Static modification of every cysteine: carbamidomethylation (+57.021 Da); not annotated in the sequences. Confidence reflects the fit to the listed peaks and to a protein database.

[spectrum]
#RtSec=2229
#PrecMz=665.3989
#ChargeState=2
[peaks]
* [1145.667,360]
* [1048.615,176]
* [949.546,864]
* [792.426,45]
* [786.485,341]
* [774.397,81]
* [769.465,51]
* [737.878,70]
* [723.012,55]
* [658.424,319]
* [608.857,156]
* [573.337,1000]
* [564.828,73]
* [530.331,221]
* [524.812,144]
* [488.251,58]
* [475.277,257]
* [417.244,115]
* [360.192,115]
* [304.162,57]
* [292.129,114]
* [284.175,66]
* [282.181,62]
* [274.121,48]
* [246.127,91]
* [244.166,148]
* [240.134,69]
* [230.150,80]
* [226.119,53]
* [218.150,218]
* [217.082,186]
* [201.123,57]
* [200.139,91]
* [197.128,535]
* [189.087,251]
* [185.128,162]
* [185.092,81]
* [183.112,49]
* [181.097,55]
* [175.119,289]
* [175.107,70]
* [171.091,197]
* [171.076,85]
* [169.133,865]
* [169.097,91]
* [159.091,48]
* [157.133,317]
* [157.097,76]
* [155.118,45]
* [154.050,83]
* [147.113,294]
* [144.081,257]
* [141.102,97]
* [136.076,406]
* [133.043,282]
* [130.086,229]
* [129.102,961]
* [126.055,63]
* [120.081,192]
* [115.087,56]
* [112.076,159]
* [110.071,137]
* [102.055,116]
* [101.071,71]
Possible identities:
- LAPVYQKLLER - 99%
Modifications: none; Calculated mass: 1328.7816 Da; Precursor error: +1.2 ppm; Explained intensity: 59%; Cleavages seen: 10 of 10; Observed mass: 1328.783 Da
Annotated peaks: 101.071 is Q immonium, 102.055 is E immonium, 136.076 is Y immonium, 141.102 is int. AP-CO, 157.133 is a2, 169.097 is int. AP, 169.133 is int. PV-CO, 175.119 is y1, 185.128 is b2, 197.128 is int. PV, 282.181 is b3, 292.129 is int. YQ, 304.162 is y2, 360.192 is int. PVY, 417.244 is y3, 475.277 is y7++, 488.251 is int. PVYQ, 524.812 is y8++, 530.331 is y4, 564.828 is y9-NH3++, 573.337 is y9++, 608.857 is y10++, 658.424 is y5, 786.485 is y6, 949.546 is y7, 1048.615 is y8, 1145.667 is y9

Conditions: Taxonomy: Homo sapiens. Experimental condition: strain: primary adipose-derived stem cells; medium: StemPro E8 serum- and albumin-free medium; time: 24 h preconditioning; method: nanoUPLC C18 reversed phase, Q Exactive Plus, positive mode, label-free. The protein sample was treated with trypsin for digestion. Fragmented by HCD.